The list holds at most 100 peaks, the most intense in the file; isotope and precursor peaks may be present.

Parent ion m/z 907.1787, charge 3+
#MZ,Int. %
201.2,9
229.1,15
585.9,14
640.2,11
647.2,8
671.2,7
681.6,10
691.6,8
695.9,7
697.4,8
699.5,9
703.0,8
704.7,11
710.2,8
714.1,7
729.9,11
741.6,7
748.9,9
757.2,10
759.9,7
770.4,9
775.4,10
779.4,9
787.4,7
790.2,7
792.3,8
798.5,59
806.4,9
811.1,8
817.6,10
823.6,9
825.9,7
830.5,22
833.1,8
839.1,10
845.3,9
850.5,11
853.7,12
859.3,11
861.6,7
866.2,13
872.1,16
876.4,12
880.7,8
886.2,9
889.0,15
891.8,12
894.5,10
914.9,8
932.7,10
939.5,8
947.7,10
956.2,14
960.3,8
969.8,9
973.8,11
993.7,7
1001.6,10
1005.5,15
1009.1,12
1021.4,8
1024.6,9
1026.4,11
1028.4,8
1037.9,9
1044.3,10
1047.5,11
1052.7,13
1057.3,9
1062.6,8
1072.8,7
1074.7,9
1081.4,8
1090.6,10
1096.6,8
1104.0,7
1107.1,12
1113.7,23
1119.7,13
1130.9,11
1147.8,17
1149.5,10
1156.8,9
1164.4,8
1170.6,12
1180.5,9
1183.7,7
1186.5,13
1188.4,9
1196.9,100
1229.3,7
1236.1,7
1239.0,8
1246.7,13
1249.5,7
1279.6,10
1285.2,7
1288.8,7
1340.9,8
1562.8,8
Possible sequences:
1. DIVPGDIVEVAVGDKVPADIRITSIK 0.99
Modifications: none
Formula: C121H207N31O39
Precursor error: -0.9 ppm
Share of listed intensity explained: 33%
Bond coverage: 12 of 25
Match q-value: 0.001
Precursor neutral mass: 2718.514 Da
Peak labels:
* 201.2 = a2
* 229.1 = b2
* 681.6 = b14-H2O^2+
* 699.5 = y6-H2O
* 710.2 = b7
* 757.2 = y14^2+
* 798.5 = y23^3+
* 806.4 = y15^2+
* 830.5 = y7
* 891.8 = y17^2+
* 956.2 = y18^2+
* 1005.5 = y19^2+
* 1062.6 = y20^2+
* 1090.6 = b11-H2O
* 1096.6 = y10-NH3
* 1113.7 = y10
* 1119.7 = y21^2+
* 1196.9 = y23^2+
* 1246.7 = y24^2+ or b13-H2O
* 1340.9 = y12

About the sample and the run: The material is from Pogona vitticeps. Proteins were cut into peptides with trypsin. Note that the instrument was Orbitrap Fusion Lumos. The fragment scans are low resolution (about ±0.5 m/z).